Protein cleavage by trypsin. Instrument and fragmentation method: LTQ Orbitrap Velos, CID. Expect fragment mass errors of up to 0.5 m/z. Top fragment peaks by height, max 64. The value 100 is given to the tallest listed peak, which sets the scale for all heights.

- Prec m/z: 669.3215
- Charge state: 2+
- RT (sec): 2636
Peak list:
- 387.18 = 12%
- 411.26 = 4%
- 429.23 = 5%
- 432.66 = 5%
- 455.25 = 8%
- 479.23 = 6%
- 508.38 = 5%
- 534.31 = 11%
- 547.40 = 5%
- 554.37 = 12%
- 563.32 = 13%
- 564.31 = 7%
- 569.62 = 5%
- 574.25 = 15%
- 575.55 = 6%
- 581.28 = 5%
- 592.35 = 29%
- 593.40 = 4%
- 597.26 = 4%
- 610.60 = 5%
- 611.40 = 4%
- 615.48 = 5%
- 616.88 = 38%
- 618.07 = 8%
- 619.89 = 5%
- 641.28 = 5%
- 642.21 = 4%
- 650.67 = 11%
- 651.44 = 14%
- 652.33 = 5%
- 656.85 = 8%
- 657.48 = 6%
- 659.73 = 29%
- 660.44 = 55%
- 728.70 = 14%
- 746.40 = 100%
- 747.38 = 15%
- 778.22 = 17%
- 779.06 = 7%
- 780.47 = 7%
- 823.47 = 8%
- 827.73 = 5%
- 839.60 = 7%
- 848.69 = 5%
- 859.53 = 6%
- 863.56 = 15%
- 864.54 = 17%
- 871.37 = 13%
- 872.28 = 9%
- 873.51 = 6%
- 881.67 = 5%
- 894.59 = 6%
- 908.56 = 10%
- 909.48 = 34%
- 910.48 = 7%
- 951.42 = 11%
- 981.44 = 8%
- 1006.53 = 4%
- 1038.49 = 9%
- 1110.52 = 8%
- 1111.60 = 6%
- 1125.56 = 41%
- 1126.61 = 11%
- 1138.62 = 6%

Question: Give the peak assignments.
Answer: 387.18 (y3 +PDR) | 534.31 (y4 +F) | 746.40 (y6 +PD) | 909.48 (y7 +Y) | 455.25 (y7^2) | 1038.49 (y8 +E) | 1125.56 (y9 +S) | 563.32 (y9^2) | 619.89 (y10^2 +L) | 429.23 (b4) | 592.35 (b5 +Y) | 951.42 (b8 +PDF) | 554.37 (y9-H2O^2) | 411.26 (b4-H2O) | 574.25 (b5-H2O) | 660.44 (parent-H2O^2) | 593.40 (b5 M+1) | 747.38 (y6 M+1) | 910.48 (y7 M+1) | 1126.61 (y9 M+1)

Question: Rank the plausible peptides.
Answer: VLSEYPDFPDR (99%)

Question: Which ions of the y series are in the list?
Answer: y3, y4, y6, y7, y8, y9 and y10.